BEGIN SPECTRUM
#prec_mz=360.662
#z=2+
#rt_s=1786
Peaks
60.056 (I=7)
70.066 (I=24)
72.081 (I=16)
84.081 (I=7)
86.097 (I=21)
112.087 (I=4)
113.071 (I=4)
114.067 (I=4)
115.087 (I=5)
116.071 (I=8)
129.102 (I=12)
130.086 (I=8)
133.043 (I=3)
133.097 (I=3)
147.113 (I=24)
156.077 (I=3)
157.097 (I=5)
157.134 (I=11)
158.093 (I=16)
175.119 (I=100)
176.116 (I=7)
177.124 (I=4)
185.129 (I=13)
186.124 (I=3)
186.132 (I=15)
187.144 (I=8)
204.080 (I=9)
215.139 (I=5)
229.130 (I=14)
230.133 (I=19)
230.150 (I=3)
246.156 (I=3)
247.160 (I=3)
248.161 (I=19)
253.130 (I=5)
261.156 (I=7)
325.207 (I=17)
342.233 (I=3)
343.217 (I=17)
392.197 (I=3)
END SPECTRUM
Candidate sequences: {"C(+57.02)APMGGK": "55%"}
Precursor neutral mass: 719.309 Da
Ions assigned: [(147.11, "y1"), (261.16, "y3"), (392.20, "y4"), (129.10, "y1-H2O"), (130.09, "y1-NH3"), (186.12, "y2-H2O"), (133.04, "a1"), (204.08, "a2"), (70.07, "immonium P"), (84.08, "immonium K-NH3")]

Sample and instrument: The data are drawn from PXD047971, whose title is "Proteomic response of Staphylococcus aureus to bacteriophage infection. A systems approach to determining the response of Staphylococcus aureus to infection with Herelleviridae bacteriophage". Derived from Staphylococcus aureus. The study asks how a phage-resistant clinical Staphylococcus aureus strain of sequence type 239 responds to infection with a Herelleviridae phage. Exponential cultures were either infected with phage vB_SauM-515A1 at MOI 10 or left uninfected for 30 min, in three biological replicates, and analysed by proteomics alongside transcriptomics. The enzyme used for digestion was trypsin. Source instrument: Q Exactive HF.